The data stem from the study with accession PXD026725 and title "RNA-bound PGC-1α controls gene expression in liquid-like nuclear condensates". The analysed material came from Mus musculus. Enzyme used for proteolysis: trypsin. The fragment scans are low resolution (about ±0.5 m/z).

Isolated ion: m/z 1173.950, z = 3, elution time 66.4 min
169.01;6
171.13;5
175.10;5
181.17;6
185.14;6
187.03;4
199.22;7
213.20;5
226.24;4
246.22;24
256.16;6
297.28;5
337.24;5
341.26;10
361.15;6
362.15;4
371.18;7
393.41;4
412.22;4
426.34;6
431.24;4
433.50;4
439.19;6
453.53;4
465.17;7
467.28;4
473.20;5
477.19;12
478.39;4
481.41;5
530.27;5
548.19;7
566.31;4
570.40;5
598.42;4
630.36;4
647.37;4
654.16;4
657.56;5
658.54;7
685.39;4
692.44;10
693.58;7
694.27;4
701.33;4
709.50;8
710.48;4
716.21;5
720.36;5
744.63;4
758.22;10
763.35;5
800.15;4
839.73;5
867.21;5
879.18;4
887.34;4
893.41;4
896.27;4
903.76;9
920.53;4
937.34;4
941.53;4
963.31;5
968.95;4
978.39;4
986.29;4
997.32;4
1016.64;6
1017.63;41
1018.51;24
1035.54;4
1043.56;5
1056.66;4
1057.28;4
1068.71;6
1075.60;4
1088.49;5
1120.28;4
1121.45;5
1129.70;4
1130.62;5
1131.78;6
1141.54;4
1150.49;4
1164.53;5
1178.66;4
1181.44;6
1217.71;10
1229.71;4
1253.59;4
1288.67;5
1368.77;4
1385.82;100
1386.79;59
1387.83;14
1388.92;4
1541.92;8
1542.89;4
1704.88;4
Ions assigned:
175.10,y(1)
246.22,y(2)
361.15,y(3)
181.17,y(3)++
692.44,y(6)
920.53,y(8)
1017.63,y(9)
1130.62,y(10)
1217.71,y(11)
1288.67,y(12)
1385.82,y(13)
1541.92,y(15)
1704.88,y(16)
213.20,b(2)
1368.77,y(13)-NH3
1229.71,b(12)-NH3
1386.79,y(13) iso1
1542.89,y(15) iso1
Rank 1: VLPTYDASKVTASGPGLSAYGVPASLPVEFAIDAR, probability 0.90
Intensity explained: 41% | Cleavages seen: 13 of 34 | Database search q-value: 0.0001 | Protein: Filamin-B (Flnb, Q80X90)